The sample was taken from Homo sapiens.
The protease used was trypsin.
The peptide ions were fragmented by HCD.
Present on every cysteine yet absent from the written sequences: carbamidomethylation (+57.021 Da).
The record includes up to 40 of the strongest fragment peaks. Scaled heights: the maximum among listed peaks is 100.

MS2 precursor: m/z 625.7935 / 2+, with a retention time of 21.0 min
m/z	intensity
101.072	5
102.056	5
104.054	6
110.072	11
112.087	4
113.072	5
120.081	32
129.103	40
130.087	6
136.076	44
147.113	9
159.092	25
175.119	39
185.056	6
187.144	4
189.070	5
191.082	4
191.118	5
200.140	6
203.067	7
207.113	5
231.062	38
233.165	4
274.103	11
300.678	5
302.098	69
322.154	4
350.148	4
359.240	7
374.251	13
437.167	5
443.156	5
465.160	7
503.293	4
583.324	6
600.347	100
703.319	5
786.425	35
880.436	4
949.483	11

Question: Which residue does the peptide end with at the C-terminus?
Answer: Residue: arginine (R).

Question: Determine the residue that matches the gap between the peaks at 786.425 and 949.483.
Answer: Measured gap 163.058 versus residue mass 163.063: a match to tyrosine (Y).

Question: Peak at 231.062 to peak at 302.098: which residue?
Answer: The gap is 71.036, which matches alanine (A), residue mass 71.037.

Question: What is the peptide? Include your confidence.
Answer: DDAYWPEAKR
Match probability: 99%

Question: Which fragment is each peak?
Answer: 102.056 = imm(E), 112.087 = imm(R-NH3), 136.076 = imm(Y), 159.092 = imm(W), 175.119 = y1, 200.140 = AK internal, 203.067 = a2, 231.062 = b2, 274.103 = a3, 300.678 = y5²⁺, 302.098 = b3, 322.154 = YW-CO internal, 350.148 = YW internal, 374.251 = y3, 437.167 = a4, 465.160 = b4, 503.293 = y4, 583.324 = y5-NH3, 600.347 = y5, 786.425 = y6, 949.483 = y7

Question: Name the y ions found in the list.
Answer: y1, y3, y4, y5, y6 and y7.

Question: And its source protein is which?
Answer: Scaffold attachment factor B1 (SAFB, Q15424), residues 720 to 729.

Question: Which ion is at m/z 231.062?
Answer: Identity of m/z 231.062: b2 - the first 2 residues (DD), charge 1+.

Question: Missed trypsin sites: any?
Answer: Yes, 1: after K9.